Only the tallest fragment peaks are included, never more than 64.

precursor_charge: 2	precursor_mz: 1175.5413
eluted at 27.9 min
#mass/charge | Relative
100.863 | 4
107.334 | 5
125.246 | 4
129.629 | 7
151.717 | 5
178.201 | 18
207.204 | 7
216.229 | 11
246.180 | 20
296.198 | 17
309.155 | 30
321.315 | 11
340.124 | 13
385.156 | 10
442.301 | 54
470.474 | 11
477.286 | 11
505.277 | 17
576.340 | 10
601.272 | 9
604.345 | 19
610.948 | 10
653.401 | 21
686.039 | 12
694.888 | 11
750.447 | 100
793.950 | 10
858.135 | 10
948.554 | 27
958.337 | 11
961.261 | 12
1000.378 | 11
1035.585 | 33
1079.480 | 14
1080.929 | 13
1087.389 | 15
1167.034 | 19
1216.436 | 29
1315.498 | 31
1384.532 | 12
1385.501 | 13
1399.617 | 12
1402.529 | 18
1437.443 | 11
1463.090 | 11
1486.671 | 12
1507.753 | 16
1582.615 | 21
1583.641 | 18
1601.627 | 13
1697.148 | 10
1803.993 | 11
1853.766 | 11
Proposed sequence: SNSQSDSHDEEVSPTPPNPVVK
ID confidence: 90%
Molecular formula: C97H152N28O40
Precursor mass error: -1.7 ppm
Share of listed intensity explained: 62%
Cleavages seen: 10 of 21
Assigned peaks:
246.180	y2
296.198	int(PVV)
309.155	int(PPN)
340.124	int(DSH)
442.301	y4
505.277	int(PPNPV)
604.345	int(PPNPVV)
653.401	y6
750.447	y7
948.554	y9
958.337	b9
1035.585	y10
1087.389	b10
1167.034	p-NH3++
1216.436	b11
1315.498	b12
1384.532	b13-H2O
1385.501	b13-NH3
1402.529	b13
1507.753	y14
1582.615	b15-H2O

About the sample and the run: The sample: run type: standard. Fragmentation used: HCD. No biological sample was used; the peptides were synthesised.